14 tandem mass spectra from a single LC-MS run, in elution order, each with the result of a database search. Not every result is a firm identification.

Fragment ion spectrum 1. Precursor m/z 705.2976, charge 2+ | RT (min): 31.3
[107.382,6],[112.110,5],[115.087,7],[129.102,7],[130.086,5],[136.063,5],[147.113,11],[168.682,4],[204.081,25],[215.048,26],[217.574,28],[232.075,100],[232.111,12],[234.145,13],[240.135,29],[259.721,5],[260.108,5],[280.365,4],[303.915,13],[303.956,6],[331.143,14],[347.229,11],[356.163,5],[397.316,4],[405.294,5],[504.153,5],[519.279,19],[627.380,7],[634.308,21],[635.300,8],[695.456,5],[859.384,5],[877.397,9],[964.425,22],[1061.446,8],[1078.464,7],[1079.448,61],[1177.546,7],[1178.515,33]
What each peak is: y1 (147.113); y2 (234.145); y3 (347.229); y5 (519.279); y6 (634.308); y8 (877.397); y9 (964.425); y10 (1079.448); y11 (1178.515); b2 (232.075); b3 (331.143); y1-18 (129.102); y1-17 (130.086); y8-18 (859.384); y10-18 (1061.446); a2 (204.081); internal C[Carbamidomethyl]V-28 (232.111); internal C[Carbamidomethyl]V (260.108)
Plausible peptides:
1. AC[Carbamidomethyl]VDSNEN[Deamidated]GDLSK [very strong, 98%]
Calculated monoisotopic mass: 1408.5776 Da
Neutral mass: 1408.581 Da
Residues the ladder does not order: A1-C2, N6-E7, G9-D10

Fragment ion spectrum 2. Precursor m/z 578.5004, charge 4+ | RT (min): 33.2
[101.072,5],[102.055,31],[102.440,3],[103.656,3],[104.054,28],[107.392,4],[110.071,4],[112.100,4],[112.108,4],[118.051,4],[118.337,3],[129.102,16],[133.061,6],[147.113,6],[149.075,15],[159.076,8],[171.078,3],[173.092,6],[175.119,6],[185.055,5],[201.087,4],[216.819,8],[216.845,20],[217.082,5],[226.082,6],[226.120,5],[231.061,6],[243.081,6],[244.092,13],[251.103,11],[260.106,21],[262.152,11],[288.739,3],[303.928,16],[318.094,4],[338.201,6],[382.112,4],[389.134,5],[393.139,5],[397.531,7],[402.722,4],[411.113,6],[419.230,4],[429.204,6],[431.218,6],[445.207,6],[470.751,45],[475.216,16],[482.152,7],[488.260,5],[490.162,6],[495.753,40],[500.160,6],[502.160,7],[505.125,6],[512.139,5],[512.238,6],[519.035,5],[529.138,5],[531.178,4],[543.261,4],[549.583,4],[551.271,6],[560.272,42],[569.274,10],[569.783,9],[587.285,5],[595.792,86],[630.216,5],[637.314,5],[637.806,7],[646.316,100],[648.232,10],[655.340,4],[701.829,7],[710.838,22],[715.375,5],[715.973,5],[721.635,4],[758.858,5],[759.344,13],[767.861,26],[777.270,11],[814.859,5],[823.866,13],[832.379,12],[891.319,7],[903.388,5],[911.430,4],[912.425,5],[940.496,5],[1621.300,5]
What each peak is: y1 (175.119); y2 (262.152); y5^2+ (338.201); y6^2+ (402.722); y8^2+ (495.753); y9^2+ (560.272); y10^2+ (595.792); y10^3+ (397.531); y11^2+ (646.316); y11^3+ (431.218); y12^2+ (710.838); y13^2+ (767.861); y13^3+ (512.238); y14^2+ (832.379); b2 (260.106); b4 (490.162); b6 (648.232); b7 (777.270); b8 (891.319); y9-18^2+ (551.271); y10-17^2+ (587.285); y11-18^2+ (637.314); y11-17^2+ (637.806); y12-18^2+ (701.829); y13-18^2+ (758.858); y13-17^2+ (759.344); y14-17^2+ (823.866); b2-17 (243.081); b6-18 (630.216); internal SA (159.076); internal TA (173.092); internal AE (201.087); internal ES (217.082); internal N[Deamidated]D (231.061); internal QN[Deamidated] (244.092); internal N[Deamidated]DS (318.094); internal N[Deamidated]DSA (389.134); Imm-Q (101.072); Imm-E (102.055); Imm-M (104.054)
Plausible peptides:
1. MQN[Deamidated]DSAENETAEGEEKRESR [strong, 95%]
Calculated monoisotopic mass: 2309.9666 Da
Taxon: Mus musculus
Neutral mass: 2309.972 Da
Residues the ladder does not order: M1-Q2, N3-D4, S5-A6, G13-E14, K16-E18

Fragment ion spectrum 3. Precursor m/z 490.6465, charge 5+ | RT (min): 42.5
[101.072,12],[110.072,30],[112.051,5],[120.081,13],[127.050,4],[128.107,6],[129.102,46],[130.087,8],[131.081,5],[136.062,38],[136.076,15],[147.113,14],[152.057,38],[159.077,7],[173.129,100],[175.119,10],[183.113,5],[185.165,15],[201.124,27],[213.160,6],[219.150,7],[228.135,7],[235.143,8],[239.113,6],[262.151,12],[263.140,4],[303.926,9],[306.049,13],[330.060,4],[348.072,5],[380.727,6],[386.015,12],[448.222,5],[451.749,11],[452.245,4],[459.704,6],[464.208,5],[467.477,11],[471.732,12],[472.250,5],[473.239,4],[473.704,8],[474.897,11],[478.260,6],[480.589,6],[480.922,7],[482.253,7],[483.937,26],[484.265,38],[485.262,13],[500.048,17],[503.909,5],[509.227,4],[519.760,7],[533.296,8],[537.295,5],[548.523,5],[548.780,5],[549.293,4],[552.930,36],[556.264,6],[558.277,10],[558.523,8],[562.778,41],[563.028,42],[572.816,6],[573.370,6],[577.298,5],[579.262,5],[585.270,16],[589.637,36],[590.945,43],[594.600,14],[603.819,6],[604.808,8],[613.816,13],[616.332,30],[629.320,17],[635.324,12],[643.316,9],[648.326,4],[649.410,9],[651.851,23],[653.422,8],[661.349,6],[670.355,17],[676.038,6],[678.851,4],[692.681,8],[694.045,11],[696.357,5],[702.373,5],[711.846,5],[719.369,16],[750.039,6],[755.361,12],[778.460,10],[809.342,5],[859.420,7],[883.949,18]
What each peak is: y1 (175.119); y9^2+ (537.295); y10^2+ (572.816); y11^2+ (616.332); y12^2+ (651.851); y13^3+ (480.589); y16^2+ (883.949); y16^3+ (589.637); y17^3+ (635.324); y19^3+ (692.681); y21^3+ (750.039); b2 (201.124); b2-18 (183.113); a2 (173.129); Imm-Q (101.072); Imm-H (110.072); Imm-F (120.081); y13^3+ isotope (480.922)
Plausible peptides:
1. TVGDATHPTEHASAPRPSSQFVR via the M+1 peak [strong, 90%]
Calculated monoisotopic mass: 2447.1942 Da
Taxon: Mus musculus
Neutral mass: 2448.196 Da (M+1 peak)
Residues the ladder does not order: T1-V2, G3-D4, A5-T6, P8-E10, P15-V22

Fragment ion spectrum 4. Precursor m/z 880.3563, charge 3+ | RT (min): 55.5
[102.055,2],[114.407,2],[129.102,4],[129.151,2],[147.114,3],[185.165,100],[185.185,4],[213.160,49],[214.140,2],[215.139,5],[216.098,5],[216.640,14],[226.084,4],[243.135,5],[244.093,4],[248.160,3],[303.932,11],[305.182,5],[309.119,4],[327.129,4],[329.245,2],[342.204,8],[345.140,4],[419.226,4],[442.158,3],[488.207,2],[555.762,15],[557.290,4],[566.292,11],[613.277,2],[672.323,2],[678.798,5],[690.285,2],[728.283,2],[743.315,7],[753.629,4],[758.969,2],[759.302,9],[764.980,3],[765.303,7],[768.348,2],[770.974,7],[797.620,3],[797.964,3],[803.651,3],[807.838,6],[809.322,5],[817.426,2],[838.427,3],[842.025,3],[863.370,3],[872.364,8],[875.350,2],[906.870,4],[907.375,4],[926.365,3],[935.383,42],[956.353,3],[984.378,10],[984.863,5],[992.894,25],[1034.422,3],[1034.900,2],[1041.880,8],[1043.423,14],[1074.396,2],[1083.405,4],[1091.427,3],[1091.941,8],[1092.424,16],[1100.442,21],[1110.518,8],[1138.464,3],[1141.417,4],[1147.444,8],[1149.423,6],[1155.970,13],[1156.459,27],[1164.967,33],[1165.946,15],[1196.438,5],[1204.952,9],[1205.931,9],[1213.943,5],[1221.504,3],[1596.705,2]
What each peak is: y1 (147.114); y2 (248.160); y3 (305.182); y4 (419.226); y5 (566.292); y7 (768.348); y10 (1110.518); y10^2+ (555.762); y11^2+ (613.277); y12^2+ (678.798); y13^2+ (743.315); y14^2+ (807.838); y15^2+ (872.364); y17^2+ (984.378); y18^2+ (1041.880); y19^2+ (1092.424); y20^2+ (1149.423); y21^2+ (1213.943); b2 (213.160); b3 (342.204); b5 (557.290); b6 (672.323); b21^2+ (1196.438); y1-18 (129.102); y15-18^2+ (863.370); y16-98^2+ (906.870); y17-98^2+ (935.383); y18-98^2+ (992.894); y19-98^2+ (1043.423); y19-18^2+ (1083.405); y20-98^2+ (1100.442); y21-98^2+ (1164.967); y21-18^2+ (1204.952); y22-98^2+ (1221.504); b21-98^2+ (1147.444); a2 (185.165); internal IE-28 (215.139); internal NT (216.098); internal EN-18 (226.084); internal IE (243.135); internal EN (244.093); internal ENT-18 (327.129); internal ENT (345.140); Imm-E (102.055); y16-98^2+ isotope (907.375)
Plausible peptides:
1. VIENTDGS[Phospho]EEEMDARDSDFNGTK [very strong, 98%]
Calculated monoisotopic mass: 2638.0378 Da
Taxon: Mus musculus
Neutral mass: 2638.047 Da
Residues the ladder does not order: V1-I2, G7-S8, A14-D16, S17-D18

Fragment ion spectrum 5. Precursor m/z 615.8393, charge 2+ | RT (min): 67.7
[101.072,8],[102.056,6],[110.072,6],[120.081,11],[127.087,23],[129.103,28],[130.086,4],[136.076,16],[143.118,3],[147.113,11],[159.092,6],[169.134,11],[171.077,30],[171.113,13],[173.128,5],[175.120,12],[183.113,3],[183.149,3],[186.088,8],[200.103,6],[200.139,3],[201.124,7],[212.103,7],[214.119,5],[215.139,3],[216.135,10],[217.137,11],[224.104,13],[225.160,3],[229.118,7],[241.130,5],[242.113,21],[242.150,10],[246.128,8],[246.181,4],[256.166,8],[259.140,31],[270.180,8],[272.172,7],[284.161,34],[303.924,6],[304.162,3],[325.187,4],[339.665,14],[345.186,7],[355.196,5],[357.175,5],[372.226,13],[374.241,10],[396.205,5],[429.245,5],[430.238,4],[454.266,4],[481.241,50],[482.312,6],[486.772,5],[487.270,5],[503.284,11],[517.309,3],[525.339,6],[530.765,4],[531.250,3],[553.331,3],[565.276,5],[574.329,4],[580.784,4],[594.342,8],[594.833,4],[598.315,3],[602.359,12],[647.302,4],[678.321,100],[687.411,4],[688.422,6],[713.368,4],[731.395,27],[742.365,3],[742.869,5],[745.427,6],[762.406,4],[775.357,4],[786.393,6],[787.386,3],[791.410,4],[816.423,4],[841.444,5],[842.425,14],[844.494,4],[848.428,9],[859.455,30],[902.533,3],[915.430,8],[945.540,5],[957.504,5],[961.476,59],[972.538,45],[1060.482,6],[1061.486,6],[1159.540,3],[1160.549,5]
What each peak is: y1 (147.113); y2 (246.181); y4 (374.241); y5 (503.284); y7 (731.395); y8 (859.455); y9 (972.538); y9^2+ (486.772); b2 (259.140); b3 (372.226); y1-18 (129.103); y1-17 (130.086); y8-18 (841.444); y8-17 (842.425); b2-18 (241.130); b2-17 (242.113); b3-17 (355.196); internal QEV (357.175); Imm-Q (101.072); Imm-E (102.056); y9^2+ isotope (487.270)
Plausible peptides:
1. SK[Carbamyl]LQEVEGAVK [strong, 90%]
Calculated monoisotopic mass: 1229.6616 Da
Taxon: Mus musculus
Neutral mass: 1229.664 Da
Residues the ladder does not order: S1-K2, E5-V6, G8-A9

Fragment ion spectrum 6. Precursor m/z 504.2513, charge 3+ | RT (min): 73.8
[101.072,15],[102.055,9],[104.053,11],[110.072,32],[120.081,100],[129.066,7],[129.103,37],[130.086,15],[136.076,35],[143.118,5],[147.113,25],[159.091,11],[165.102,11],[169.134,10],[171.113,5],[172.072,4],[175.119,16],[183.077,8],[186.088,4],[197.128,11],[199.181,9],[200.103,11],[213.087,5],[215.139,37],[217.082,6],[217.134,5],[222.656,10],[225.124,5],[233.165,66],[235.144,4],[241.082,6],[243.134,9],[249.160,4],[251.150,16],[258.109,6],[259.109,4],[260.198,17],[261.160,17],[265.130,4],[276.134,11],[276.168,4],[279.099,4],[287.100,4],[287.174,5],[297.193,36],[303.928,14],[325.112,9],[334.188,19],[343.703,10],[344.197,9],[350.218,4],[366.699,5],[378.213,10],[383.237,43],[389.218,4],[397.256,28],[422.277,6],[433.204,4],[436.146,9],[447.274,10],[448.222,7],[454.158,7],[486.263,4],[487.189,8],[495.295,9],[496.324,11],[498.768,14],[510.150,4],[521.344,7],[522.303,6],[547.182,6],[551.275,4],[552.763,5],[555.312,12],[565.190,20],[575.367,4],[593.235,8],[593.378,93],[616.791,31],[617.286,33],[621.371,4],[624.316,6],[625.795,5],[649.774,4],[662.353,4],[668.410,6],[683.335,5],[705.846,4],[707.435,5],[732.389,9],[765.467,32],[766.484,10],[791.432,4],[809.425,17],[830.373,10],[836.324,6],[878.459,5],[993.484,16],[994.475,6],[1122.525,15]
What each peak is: y1 (147.113); y2 (260.198); y3 (397.256); y4 (496.324); y5 (593.378); y5^2+ (297.193); y8 (878.459); y9 (993.484); y10 (1122.525); y11^2+ (625.795); b2 (261.160); b3 (389.218); y1-18 (129.103); y1-17 (130.086); y10-18^2+ (552.763); y11-18^2+ (616.791); y11-17^2+ (617.286); a2 (233.165); internal PV-28 (169.134); internal PV (197.128); internal HL (251.150); internal QE (258.109); internal FQ (276.134); internal PVH (334.188); internal VHL (350.218); internal PVHL (447.274); Imm-Q (101.072); Imm-E (102.055); Imm-M (104.053); Imm-H (110.072); Imm-F (120.081)
Plausible peptides:
1. LFQEDN[Ammonia-loss]GMPVHLK [moderate, 70%]
Neutral mass: 1509.732 Da

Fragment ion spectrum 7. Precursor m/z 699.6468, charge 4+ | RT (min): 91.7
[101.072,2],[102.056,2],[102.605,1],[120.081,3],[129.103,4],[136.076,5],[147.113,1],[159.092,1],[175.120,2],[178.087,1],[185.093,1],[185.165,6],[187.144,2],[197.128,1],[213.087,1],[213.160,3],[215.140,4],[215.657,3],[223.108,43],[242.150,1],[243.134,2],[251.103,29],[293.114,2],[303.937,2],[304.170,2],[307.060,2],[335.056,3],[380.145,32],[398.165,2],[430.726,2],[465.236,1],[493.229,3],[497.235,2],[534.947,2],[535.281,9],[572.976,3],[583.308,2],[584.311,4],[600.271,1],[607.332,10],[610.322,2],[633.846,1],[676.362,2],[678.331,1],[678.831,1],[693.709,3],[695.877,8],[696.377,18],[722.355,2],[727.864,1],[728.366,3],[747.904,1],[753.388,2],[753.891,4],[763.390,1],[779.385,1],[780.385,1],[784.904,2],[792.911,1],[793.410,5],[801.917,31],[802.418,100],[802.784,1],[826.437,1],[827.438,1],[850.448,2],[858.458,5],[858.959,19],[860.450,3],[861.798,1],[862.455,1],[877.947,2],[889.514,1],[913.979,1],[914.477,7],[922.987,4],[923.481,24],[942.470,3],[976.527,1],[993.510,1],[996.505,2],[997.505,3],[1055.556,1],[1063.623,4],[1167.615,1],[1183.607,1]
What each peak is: y1 (147.113); y8 (676.362); y9 (763.390); y10 (860.450); y10^2+ (430.726); b2 (213.160); y1-18 (129.103); b10-17^2+ (583.308); a2 (185.165); Imm-Q (101.072); Imm-E (102.056)
Plausible peptides:
1. VIQLNREELSSLKPILTPSTGAGVGSK via the M+1 peak [very weak, 25%]
2. VIQLN[Deamidated]REELSSLKPILTPSTGAGVGSK [very weak, 5%]
Neutral mass: 2794.558 Da (M+1 peak)

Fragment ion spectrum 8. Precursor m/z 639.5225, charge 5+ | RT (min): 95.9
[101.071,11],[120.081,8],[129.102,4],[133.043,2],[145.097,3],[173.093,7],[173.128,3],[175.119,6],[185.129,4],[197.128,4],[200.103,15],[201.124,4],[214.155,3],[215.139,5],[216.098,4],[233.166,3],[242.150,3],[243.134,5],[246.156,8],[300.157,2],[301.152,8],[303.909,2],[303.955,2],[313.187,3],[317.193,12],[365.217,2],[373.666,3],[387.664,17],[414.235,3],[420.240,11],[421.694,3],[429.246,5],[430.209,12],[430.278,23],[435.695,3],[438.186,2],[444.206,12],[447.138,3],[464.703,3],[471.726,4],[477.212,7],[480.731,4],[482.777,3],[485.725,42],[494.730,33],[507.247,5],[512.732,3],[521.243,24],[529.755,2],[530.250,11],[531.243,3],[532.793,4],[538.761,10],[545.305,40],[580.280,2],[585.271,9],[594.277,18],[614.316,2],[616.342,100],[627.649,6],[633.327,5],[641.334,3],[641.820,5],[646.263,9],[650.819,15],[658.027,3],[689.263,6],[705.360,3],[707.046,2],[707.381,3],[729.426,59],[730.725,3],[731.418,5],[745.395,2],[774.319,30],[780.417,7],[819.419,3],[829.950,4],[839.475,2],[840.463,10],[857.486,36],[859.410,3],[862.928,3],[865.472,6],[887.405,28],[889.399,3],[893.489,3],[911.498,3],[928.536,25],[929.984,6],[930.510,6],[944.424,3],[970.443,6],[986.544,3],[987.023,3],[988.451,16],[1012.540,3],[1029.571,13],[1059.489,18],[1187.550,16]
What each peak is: y5 (641.334); y13^2+ (780.417); y14^2+ (829.950); y15^2+ (865.472); y16^2+ (929.984); y17^2+ (986.544); y17^3+ (658.027); y18^3+ (707.046); y19^3+ (730.725); b2 (243.134); b6 (689.263); y1-18 (129.102); a2 (215.139); Imm-Q (101.071); Imm-F (120.081); y18^3+ isotope (707.381)
Plausible peptides:
1. LESEDDVSQAFLEAVAEEKPHVKPYFSK via the M+1 peak [strong, 90%]
Calculated monoisotopic mass: 3191.5663 Da
Neutral mass: 3192.576 Da (M+1 peak)
Residues the ladder does not order: L1-E2, S3-D6, V7-Q9, A16-K23, P24-K28

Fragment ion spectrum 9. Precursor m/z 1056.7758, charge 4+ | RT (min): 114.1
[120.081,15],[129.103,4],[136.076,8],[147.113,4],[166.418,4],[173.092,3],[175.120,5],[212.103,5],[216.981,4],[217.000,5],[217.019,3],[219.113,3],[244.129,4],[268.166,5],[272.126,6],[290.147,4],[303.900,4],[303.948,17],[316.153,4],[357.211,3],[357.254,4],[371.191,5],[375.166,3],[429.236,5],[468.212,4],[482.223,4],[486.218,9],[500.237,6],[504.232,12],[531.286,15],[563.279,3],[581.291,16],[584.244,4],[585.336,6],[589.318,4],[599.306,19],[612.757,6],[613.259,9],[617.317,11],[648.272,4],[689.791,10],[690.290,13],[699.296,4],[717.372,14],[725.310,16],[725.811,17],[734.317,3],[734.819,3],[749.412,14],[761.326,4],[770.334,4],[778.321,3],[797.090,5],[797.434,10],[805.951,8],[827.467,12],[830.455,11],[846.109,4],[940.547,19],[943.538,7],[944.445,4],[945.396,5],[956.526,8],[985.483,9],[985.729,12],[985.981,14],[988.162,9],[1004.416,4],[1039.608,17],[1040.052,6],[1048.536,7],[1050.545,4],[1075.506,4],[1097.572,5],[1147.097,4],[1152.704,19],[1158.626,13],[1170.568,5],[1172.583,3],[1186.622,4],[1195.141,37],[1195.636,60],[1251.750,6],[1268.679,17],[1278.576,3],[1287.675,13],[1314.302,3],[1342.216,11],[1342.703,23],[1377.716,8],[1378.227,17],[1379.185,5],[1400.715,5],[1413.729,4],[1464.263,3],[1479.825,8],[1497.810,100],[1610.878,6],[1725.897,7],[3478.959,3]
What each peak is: y1 (147.113); y9^2+ (531.286); y18^2+ (1040.052); y19^2+ (1097.572); y20^2+ (1147.097); y21^2+ (1195.636); y21^3+ (797.434); y23^2+ (1342.703); y24^2+ (1378.227); y25^2+ (1413.729); y26^2+ (1464.263); b2 (173.092); b4 (357.211); b7 (778.321); b9 (1004.416); y1-18 (129.103); y3-17 (357.254); y10-18 (1172.583); y21-18^2+ (1186.622); b3-18 (268.166); internal ATA (244.129); internal EVS (316.153); internal EVSI (429.236); Imm-F (120.081); Imm-Y (136.076)
Plausible peptides:
1. ATIANM[Oxidation]C[Carbamidomethyl]PEYGATAAFFPVDEVSIAYLLQ[Deamidated]TGREEDKVK via the M+2 peak [strong, 85%]
Calculated monoisotopic mass: 4221.0286 Da
Taxon: Mus musculus
Neutral mass: 4223.074 Da (M+2 peak)
Residues the ladder does not order: A1-T2, I3-A4, N5-C7, P8-E9, Y10-A12, E21-Q29, T30-V37

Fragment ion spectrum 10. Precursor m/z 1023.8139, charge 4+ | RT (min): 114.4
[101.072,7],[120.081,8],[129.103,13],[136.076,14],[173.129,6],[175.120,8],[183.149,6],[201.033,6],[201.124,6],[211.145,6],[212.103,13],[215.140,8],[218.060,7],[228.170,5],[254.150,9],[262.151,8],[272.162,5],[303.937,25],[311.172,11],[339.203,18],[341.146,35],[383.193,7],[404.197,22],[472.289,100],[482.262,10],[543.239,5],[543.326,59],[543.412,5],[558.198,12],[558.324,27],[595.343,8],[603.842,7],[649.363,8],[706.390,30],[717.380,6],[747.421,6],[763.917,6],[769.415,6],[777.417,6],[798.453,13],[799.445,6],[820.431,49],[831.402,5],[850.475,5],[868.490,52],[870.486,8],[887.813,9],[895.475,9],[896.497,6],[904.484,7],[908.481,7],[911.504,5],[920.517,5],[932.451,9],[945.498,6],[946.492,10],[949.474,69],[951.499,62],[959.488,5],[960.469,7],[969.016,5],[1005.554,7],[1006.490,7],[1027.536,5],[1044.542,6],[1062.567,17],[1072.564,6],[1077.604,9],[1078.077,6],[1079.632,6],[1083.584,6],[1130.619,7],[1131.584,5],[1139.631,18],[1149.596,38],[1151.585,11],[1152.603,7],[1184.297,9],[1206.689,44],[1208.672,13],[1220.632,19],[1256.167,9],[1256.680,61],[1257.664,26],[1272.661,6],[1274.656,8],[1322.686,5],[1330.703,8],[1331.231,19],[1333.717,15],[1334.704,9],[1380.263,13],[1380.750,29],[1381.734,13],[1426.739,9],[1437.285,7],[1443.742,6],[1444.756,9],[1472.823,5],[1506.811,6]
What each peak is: y1 (175.120); y2 (262.151); y4 (472.289); y5 (543.326); y5^2+ (272.162); y6 (706.390); y7 (820.431); y8 (949.474); y9 (1062.567); y10 (1149.596); y11 (1220.632); y12 (1333.717); y24^2+ (1331.231); y24^3+ (887.813); b2 (228.170); b6 (558.324); b9 (769.415); b10 (868.490); b13 (1206.689); b13^2+ (603.842); b22^2+ (1139.631); b26^2+ (1330.703); b27^2+ (1380.263); b27^3+ (920.517); y8-17 (932.451); y9-18 (1044.542); y10-18 (1131.584); y24-17^2+ (1322.686); b2-17 (211.145); b10-18 (850.475); b13-17^2+ (595.343); b22-18^2+ (1130.619); b30-18^2+ (1506.811); internal SL-28 (173.129); internal SL (201.124); internal PGG (212.103); internal GVP (254.150); internal PGGV (311.172); internal PLQ (339.203); internal PQD (341.146); internal LPN[Deamidated]G (383.193); internal PN[Deamidated]GLV (482.262); Imm-Q (101.072); Imm-F (120.081); Imm-Y (136.076)
Plausible peptides:
1. VKTSAAPGGVPLQPQDLEFTKLPN[Deamidated]GLVIASLENYAPLSR [moderate, 70%]
2. VKTSAAPGGVPLQPQDLEFTKLPNGLVIASLENYAPLSR via the M+1 peak [very weak, 25%]
Taxon: Mus musculus
Neutral mass: 4091.226 Da

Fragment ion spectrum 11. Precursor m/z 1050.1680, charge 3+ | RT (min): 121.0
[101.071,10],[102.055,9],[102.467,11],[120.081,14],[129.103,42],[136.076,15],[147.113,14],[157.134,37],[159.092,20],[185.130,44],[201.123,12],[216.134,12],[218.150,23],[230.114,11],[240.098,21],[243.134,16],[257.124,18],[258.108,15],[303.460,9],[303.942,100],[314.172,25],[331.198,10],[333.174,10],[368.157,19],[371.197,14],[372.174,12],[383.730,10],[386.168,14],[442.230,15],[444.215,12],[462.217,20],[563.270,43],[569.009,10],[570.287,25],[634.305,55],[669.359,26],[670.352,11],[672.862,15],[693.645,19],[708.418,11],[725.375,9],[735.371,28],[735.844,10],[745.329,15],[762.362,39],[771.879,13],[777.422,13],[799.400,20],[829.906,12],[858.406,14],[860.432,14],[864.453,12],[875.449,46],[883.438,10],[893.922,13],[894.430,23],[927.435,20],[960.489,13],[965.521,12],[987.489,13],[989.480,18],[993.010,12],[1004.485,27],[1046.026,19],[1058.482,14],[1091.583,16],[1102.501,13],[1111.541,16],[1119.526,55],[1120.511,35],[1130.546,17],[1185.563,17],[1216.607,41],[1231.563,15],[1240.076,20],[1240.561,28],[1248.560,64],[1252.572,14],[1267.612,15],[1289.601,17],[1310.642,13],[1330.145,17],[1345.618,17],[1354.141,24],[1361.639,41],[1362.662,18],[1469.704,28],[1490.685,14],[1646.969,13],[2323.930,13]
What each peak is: y1 (147.113); y2 (218.150); y3 (333.174); y4 (462.217); y5 (563.270); y6 (634.305); y7 (762.362); y8 (875.449); y9 (1004.485); y10 (1119.526); y11 (1248.560); y12 (1361.639); y13 (1490.685); y21^2+ (1240.076); y22^2+ (1289.601); b2 (185.130); b3 (314.172); b4 (442.230); b5 (570.287); b6 (669.359); b8 (927.435); b9 (1058.482); b15^2+ (893.922); y1-18 (129.103); y2-17 (201.123); y4-18 (444.215); y7-17 (745.329); y8-17 (858.406); y10-17 (1102.501); y21-17^2+ (1231.563); a2 (157.134); internal TQ (230.114); internal EQ-18 (240.098); internal LE (243.134); internal QQ (257.124); internal EQ (258.108); internal EQQ-18 (368.157); internal LEE (372.174); internal EQQ (386.168); Imm-Q (101.071); Imm-E (102.055); b15^2+ isotope (894.430)
Plausible peptides:
1. ALEQQVEEMKTQLEELEDELQATEDAK via the M+1 peak [moderate, 80%]
2. ALEQQVEEMKTQ[Deamidated]LEELEDELQATEDAK [very weak, 10%]
Taxon: Mus musculus
Neutral mass: 3147.482 Da (M+1 peak)

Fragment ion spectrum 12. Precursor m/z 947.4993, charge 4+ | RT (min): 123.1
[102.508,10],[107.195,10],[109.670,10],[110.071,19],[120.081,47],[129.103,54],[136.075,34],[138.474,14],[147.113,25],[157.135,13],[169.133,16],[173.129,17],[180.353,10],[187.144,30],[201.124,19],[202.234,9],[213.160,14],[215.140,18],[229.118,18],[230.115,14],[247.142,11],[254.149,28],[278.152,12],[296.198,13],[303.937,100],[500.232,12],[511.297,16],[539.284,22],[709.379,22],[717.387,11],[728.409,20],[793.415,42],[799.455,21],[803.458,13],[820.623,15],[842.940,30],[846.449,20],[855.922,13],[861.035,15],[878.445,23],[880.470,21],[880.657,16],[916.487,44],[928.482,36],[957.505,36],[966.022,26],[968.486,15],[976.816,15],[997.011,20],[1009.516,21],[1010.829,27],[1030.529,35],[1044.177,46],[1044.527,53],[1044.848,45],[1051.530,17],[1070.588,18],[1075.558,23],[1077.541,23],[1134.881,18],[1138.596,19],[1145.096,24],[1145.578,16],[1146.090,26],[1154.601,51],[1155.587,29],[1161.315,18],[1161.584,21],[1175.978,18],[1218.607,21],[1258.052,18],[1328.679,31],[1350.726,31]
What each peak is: y1 (147.113); y2 (278.152); y6 (728.409); y7 (799.455); y9 (957.505); y10 (1070.588); y12 (1328.679); y15^2+ (793.415); y16^2+ (842.940); y17^2+ (916.487); y18^2+ (966.022); y19^2+ (1030.529); y21^2+ (1145.096); y22^2+ (1218.607); b10 (1154.601); b12 (1350.726); b16^2+ (928.482); b18^2+ (1051.530); y1-18 (129.103); Imm-H (110.071); Imm-F (120.081)
Plausible peptides:
1. IKVLDINDNEPVFTQEVFVGSIEELSAAHTLVMK via the M+1 peak [strong, 90%]
Calculated monoisotopic mass: 3784.9597 Da
Taxon: Mus musculus
Neutral mass: 3785.968 Da (M+1 peak)
Residues the ladder does not order: I1-E10, P11-V12, T14-Q15, G20-I22, S26-A27, H29-V32

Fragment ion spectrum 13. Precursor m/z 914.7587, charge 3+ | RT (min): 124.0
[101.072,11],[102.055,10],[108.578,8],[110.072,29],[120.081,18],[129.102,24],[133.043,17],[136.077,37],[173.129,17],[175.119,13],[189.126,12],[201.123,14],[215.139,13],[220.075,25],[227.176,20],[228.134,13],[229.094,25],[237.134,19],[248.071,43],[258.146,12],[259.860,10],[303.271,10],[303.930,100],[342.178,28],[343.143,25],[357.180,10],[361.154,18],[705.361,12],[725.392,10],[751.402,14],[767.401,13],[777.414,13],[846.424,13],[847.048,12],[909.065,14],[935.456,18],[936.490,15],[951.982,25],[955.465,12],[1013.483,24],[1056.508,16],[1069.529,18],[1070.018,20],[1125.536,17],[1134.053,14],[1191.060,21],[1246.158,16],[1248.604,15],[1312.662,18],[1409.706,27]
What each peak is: y6 (751.402); y10 (1312.662); y11 (1409.706); y11^2+ (705.361); y15^2+ (955.465); y17^2+ (1069.529); y19^2+ (1191.060); b2 (248.071); b3 (361.154); y1-18 (129.102); y2-17 (258.146); b3-18 (343.143); a1 (133.043); a2 (220.075); internal LDQ (357.180); Imm-Q (101.072); Imm-E (102.055); Imm-H (110.072); Imm-F (120.081)
Plausible peptides:
1. C[Carbamidomethyl]SLDQLDDTFHPEWFVSLFEQK via the M+1 peak [strong, 90%]
Calculated monoisotopic mass: 2740.2479 Da
Taxon: Mus musculus
Neutral mass: 2741.254 Da (M+1 peak)
Residues the ladder does not order: C1-S2, D4-Q5, L6-D7, D8-H11, E13-V16, S17-K22

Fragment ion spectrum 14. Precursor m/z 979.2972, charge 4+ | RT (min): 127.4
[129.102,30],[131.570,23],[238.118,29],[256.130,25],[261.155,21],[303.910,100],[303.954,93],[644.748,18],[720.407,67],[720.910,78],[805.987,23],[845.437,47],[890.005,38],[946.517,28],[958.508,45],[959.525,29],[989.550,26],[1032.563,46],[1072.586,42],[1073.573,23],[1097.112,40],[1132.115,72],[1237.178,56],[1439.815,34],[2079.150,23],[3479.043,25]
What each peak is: y3 (261.155); y9 (845.437); y10 (958.508); y15 (1439.815); y15^2+ (720.407); b19^2+ (989.550); b22^2+ (1132.115); b24^2+ (1237.178); y1-18 (129.102); y20-17^2+ (959.525); internal PGT-18 (238.118); internal PGT (256.130); y15^2+ isotope (720.910)
Plausible peptides:
1. AQPGALKSERLPDLTTVISVDAPLPGTLLLDDIVAAGGK via the M+2 peak [weak, 60%]
Neutral mass: 3913.160 Da (M+2 peak)

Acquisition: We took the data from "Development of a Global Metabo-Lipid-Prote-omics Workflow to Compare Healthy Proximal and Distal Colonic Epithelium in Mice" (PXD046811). The sample was sourced from Mus musculus. Sample details: genotype: wild type; health: healthy. Peptides were generated by digestion with trypsin. Acquisition details: instrument Q Exactive HF-X, fragmentation HCD.